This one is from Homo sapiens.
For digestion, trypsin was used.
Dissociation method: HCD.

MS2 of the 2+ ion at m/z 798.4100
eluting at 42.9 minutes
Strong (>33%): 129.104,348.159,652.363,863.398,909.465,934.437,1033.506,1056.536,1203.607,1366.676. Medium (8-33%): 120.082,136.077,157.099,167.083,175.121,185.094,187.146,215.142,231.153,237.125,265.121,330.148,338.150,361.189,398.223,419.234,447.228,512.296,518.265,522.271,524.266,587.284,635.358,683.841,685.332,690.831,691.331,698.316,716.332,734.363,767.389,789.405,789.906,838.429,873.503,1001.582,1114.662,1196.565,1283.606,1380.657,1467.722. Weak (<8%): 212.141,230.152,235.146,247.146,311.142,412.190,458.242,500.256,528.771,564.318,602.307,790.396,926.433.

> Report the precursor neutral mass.
That works out to 1594.805 Da: (m/z − 1.00728) × 2.

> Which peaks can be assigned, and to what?
- y1+, 175.12
- y3+, 524.27
- y4+, 652.36
- y5+, 767.39
- y6+, 838.43
- y7+, 909.47
- y8+, 1056.54
- y8++, 528.77
- y9+, 1203.61
- y9++, 602.31
- y10+, 1366.68
- y10++, 683.84
- y11+, 1467.72
- y11++, 734.36
- b2+, 230.15
- b2-H2O+, 212.14
- b4-H2O+, 522.27
- p-H2O++, 789.41
- p-NH3++, 789.91
- int. TYF, 412.19
- imm(F), 120.08
- imm(Y), 136.08

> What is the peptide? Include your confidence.
* KTYFFAADKYWR (0.99)

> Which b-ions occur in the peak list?
b2.

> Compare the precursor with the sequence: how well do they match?
The m/z should be 798.4039 in theory, so the error is +7.6 ppm.

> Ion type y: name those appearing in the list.
y1, y3, y4, y5, y6, y7, y8, y9, y10 and y11.

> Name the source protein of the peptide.
Stromelysin-2 (MMP10, P09238), residues 398 to 409.